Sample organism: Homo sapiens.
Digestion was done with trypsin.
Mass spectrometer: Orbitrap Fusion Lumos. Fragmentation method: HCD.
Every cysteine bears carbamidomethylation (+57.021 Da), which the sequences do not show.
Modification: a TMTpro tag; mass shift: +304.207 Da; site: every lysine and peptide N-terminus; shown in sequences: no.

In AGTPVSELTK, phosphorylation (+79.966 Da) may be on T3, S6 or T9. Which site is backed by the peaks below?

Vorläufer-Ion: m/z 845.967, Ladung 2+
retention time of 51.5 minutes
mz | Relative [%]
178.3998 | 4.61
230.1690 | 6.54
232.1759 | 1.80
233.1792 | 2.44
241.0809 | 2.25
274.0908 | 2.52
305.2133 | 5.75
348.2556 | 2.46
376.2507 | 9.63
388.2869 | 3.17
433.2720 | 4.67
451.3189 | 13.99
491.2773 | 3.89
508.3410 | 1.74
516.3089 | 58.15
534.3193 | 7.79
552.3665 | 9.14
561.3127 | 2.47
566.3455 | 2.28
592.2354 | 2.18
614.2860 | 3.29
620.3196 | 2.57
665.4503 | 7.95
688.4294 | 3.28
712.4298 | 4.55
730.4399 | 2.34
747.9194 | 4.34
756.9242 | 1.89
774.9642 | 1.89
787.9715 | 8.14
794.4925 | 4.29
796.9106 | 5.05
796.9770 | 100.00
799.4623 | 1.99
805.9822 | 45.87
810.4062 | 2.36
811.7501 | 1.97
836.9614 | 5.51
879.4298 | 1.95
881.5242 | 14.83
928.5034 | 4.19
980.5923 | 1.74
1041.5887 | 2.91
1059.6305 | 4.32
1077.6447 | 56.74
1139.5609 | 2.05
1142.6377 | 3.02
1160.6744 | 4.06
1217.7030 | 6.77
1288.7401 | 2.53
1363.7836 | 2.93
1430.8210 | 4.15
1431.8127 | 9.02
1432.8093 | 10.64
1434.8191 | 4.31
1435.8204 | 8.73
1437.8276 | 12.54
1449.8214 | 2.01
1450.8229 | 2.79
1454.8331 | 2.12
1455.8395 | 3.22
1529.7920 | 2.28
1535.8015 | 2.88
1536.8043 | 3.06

The position is T3, as in AGT[Phospho]PVSELTK. The assignment to T3 agrees with b3 at 614.2860, y5 at 881.5242 and y7 at 1077.6447, while the assignment to S6 does not. A fit to y2 at 552.3665, y5 at 881.5242 and y7 at 1077.6447 is obtained with T3 and not with T9.

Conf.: high
Interpreted peaks:
305.2133	intact tag
348.2556	a1
376.2507	b1
433.2720	b2
451.3189	y1
516.3089	b3-H3PO4
552.3665	y2
614.2860	b3
665.4503	y3
712.4298	b5-H3PO4
794.4925	y4
796.9770	parent-H3PO4++
799.4623	b6-H3PO4
810.4062	b5
836.9614	parent-H2O++
879.4298	b6-H2O
881.5242	y5
928.5034	b7-H3PO4
980.5923	y6
1041.5887	b8-H3PO4
1059.6305	y7-H2O
1077.6447	y7
1139.5609	b8
1142.6377	b9-H3PO4
1160.6744	y8-H3PO4
1217.7030	y9-H3PO4